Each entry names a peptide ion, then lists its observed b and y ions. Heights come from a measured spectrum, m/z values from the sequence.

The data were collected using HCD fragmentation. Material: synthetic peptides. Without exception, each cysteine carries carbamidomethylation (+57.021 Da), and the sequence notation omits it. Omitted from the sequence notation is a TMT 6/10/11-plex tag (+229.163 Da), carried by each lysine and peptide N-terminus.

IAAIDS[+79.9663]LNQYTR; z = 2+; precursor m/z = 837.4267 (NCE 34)
175.119,5601 y1
276.167,1000 y2
343.254,10000 b1
414.291,6699 b2
439.230,1300 y3
485.328,6802 b3
567.289,1200 y4
598.413,3601 b4
681.331,1100 y5
713.440,4700 b5
794.416,2600 y6

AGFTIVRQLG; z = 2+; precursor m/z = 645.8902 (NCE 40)
189.123,1000 y2
301.207,3701 b1
317.182,600 y3
358.229,2200 b2
473.283,1500 y4
487.803,5801 b7^2
505.297,3000 b3
551.832,1700 b8^2
572.352,1200 y5
606.345,10000 b4
608.374,400 b9^2
685.436,700 y6
719.429,8599 b5
786.483,1200 y7
818.497,2800 b6
933.552,800 y8
974.598,400 b7
990.573,2500 y9

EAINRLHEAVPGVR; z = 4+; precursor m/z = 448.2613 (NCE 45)
175.119,5498 y1
214.634,1600 y4^2
274.187,600 y2
331.209,4700 y3
355.212,200 b7^3
359.213,2300 b1
398.226,400 b8^3
407.243,8901 b5^2
428.262,10000 y4
430.250,3701 b2
463.785,1801 b6^2
527.330,500 y5
532.314,4399 b7^2
543.334,2400 b3
596.835,1700 b8^2
598.367,400 y6
632.354,300 b9^2
657.377,1500 b4
727.410,100 y7
813.478,200 b5
926.562,400 b6

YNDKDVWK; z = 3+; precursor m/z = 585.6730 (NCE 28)
376.276,714 y1
490.284,714 b4^2
547.798,10000 b5^2
562.355,1428 y2
567.358,9287 y5^2
597.332,2856 b6^2
622.303,3572 b3
661.423,3572 y3
681.893,1428 y7^2

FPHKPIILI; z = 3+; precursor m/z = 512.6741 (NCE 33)
132.102,400 y1
245.186,1000 y2
306.179,800 b3^2
377.239,1300 b1
474.291,300 b2
484.808,10000 b4^2
533.334,200 b5^2
568.407,500 y5
589.876,2400 b6^2
611.350,200 b3
646.418,3000 b7^2
702.960,800 b8^2